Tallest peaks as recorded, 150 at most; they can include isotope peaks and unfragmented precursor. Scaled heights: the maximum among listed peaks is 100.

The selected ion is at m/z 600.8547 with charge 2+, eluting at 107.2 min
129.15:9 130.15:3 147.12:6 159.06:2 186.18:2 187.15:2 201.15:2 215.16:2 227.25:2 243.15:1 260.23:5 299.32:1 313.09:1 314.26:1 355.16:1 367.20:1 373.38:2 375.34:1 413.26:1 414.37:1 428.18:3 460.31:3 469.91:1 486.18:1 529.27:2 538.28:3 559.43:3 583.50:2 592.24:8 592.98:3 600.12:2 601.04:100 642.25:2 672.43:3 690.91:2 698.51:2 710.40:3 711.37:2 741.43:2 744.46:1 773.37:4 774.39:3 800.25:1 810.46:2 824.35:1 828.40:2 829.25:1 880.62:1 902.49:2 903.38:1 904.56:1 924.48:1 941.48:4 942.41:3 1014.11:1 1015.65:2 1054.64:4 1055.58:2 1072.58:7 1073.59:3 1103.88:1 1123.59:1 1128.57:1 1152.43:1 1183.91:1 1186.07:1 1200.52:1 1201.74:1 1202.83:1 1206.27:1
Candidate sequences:
1) GAIVGMIVAEIK (prob. 70%)
2) another sequence or form (prob. 30%)
Ion assignments: b2 (129.15), y1 (147.12), y2-17 (243.15), y2 (260.23), y4 (460.31), b6 (529.27), y5 (559.43), parent-18^2 (592.24), b7 (642.25), y6 (672.43), b8 (741.43), b10 (941.48), b10+i (942.41), b11 (1054.64), y10 (1072.58), y10+i (1073.59)

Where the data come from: Sample source (organism): Mus musculus. Conditions of this sample: strain: Swiss; material: brain synaptic membrane fraction; time: postnatal day 15. Protease used: trypsin. Fragmentation was carried out by HCD, with Orbitrap Fusion as the instrument. Fragment m/z values are accurate only to about 0.5.